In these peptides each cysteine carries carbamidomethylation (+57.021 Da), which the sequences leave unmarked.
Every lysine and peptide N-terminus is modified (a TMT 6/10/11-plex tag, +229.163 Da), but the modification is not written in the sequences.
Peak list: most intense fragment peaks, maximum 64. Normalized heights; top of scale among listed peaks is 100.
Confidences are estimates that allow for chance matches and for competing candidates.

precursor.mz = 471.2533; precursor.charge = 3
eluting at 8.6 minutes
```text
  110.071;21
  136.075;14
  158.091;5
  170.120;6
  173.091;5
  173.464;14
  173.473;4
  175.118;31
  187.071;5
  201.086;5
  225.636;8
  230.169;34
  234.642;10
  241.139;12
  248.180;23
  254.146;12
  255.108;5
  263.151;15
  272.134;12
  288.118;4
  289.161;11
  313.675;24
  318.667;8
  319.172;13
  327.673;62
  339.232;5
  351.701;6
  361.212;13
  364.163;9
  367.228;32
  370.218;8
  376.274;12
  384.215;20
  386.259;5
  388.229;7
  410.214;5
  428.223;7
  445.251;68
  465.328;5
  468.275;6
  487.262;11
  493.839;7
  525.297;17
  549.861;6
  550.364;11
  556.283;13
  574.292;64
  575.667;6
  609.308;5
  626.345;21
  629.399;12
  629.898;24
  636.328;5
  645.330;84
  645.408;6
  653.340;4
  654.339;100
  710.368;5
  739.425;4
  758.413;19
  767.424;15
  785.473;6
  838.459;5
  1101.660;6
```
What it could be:
1) HTGELAEGVNR: very strong
Calculated monoisotopic mass: 1410.7418 Da
Mass error: -2.7 ppm
Matched intensity: 73%
Order not fixed by the main ion series: none
Interpreted peaks: 110.071 is Imm-H, 158.091 is y1-NH3, 173.091 is internal AE-CO, 175.118 is y1, 187.071 is internal GE, 201.086 is internal AE, 225.636 is b2-H2O^2, 230.169 is tag ion, 234.642 is b2^2, 254.146 is b3-H2O^2, 263.151 is b3^2, 272.134 is y2-NH3, 288.118 is internal TGE, 289.161 is y2, 318.667 is b4-H2O^2, 327.673 is b4^2, 339.232 is a1, 367.228 is b1, 370.218 is y3-H2O, 384.215 is b5^2, 388.229 is y3, 428.223 is y4-NH3, 445.251 is y4, 468.275 is b2, 525.297 is b3, 556.283 is y5-H2O, 574.292 is y5, 626.345 is a4, 636.328 is b4-H2O, 645.330 is y6, 654.339 is b4, 739.425 is a5, 758.413 is y7, 767.424 is b5, 838.459 is b6

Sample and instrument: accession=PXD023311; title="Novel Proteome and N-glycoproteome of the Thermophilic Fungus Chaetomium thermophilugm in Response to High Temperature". Material from Thermochaetoides thermophila was analysed. Conditions of this sample: strain: CGMCC 3.17990; material: mycelium; medium: CCM medium; time: 3 days growth; temperature: 30, 50 and 55 °C mixed in one TMT set; fraction: 6. The proteins were cleaved with trypsin. Spectra were acquired by HCD fragmentation; the instrument was Q Exactive Plus.